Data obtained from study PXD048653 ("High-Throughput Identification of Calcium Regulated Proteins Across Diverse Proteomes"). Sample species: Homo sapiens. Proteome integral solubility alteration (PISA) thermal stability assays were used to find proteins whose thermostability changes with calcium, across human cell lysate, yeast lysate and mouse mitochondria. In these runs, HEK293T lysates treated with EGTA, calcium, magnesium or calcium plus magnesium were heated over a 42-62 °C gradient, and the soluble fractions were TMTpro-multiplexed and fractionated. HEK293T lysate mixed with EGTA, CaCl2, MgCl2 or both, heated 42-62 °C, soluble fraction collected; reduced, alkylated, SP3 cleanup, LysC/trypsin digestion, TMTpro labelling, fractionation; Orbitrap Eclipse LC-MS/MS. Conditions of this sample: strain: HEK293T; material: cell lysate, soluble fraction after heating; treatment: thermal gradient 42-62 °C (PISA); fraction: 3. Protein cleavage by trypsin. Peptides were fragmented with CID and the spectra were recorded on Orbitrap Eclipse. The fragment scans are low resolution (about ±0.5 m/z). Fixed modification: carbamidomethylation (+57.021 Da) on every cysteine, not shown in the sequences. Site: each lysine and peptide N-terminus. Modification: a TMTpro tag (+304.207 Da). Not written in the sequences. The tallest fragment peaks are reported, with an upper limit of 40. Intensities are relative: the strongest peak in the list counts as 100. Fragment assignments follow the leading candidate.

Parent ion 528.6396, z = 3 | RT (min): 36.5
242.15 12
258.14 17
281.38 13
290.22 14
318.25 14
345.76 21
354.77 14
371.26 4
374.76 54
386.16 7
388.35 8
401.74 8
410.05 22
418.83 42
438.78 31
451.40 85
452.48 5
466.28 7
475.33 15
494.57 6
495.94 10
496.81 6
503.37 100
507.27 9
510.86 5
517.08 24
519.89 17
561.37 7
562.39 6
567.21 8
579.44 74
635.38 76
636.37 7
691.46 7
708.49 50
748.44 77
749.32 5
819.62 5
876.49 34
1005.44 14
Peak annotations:
  290.22 y2 2+
  318.25 b3 2+
  354.77 y3 2+
  374.76 b4 2+
  418.83 y4 2+
  438.78 b5 2+
  451.40 y1
  452.48 y1 isotope
  466.28 y5-H2O 2+
  475.33 y5 2+
  503.37 b6 2+
  507.27 b2
  561.37 y2-H2O
  567.21 b7 2+
  579.44 y2
  635.38 b3
  636.37 b3 isotope
  691.46 y3-NH3
  708.49 y3
  748.44 b4
  749.32 b4 isotope
  876.49 b5
  1005.44 b6
Proposed sequence: AMQIQEQK (secure, 99%)
PTMs: only the fixed ones | Elemental formula: C56[13C]14H120N14[15N]4O20S | Theoretical neutral mass: 1582.8998 Da | Share of listed intensity explained: 80% | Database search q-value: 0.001 | Protein's organism: Homo sapiens | Precursor neutral mass: 1582.897 Da